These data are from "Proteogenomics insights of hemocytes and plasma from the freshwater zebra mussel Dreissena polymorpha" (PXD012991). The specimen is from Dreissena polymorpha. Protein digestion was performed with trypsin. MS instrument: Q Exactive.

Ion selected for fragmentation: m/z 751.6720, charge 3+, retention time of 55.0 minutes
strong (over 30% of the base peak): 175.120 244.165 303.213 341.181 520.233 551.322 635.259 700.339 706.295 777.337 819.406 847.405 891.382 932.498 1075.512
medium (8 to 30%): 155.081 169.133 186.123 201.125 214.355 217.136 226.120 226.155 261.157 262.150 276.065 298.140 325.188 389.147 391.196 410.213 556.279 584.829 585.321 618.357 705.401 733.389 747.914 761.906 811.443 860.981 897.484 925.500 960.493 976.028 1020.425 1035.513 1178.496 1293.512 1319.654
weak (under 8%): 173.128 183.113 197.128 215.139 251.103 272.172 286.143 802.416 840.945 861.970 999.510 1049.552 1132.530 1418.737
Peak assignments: nothing assigned
Sequences that fit: unknown